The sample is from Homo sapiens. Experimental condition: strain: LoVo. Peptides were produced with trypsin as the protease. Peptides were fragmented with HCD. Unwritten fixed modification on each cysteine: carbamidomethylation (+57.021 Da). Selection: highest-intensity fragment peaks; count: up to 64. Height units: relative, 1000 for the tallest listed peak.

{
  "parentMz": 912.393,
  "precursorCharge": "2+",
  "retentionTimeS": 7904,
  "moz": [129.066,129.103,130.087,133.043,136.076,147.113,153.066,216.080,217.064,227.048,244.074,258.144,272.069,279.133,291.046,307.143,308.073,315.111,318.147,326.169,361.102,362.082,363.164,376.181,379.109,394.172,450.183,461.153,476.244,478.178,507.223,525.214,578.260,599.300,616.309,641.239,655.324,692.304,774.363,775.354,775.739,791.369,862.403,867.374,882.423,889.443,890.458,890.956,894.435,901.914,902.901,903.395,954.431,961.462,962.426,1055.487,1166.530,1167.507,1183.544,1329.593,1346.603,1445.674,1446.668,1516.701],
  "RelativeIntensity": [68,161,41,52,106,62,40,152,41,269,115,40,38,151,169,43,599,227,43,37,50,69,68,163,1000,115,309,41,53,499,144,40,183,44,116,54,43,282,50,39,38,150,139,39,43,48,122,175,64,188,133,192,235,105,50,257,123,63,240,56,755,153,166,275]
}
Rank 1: CM[Oxidation]AVYQTYVNAMNDK
Reliability: 99%
PTMs: oxidation on M2
Chemical formula: C76H118N20O26S3
Theoretical neutral mass: 1822.7688 Da
Protein: Cleavage and polyadenylation specificity factor subunit 3 (CPSF3, Q9UKF6)
Protein's organism: Homo sapiens
Interpreted peaks: 129.103 [y1-H2O] | 130.087 [y1-NH3] | 133.043 [a1] | 136.076 [immonium Y] | 147.113 [y1] | 244.074 [b2-CH4SO] | 308.073 [b2] | 315.111 [b3-CH4SO] | 318.147 [int. M[Oxidation]AV] | 361.102 [b3-H2O] | 376.181 [y3] | 379.109 [b3] | 450.183 [a4] | 478.178 [b4] | 507.223 [y4] | 578.260 [y5] | 641.239 [b5] | 692.304 [y6] | 791.369 [y7] | 903.395 [prec-H2O++] | 954.431 [y8] | 1055.487 [y9] | 1166.530 [y10-NH3] | 1183.544 [y10] | 1329.593 [y11-NH3] | 1346.603 [y11] | 1445.674 [y12] | 1446.668 [y12 13C] | 1516.701 [y13]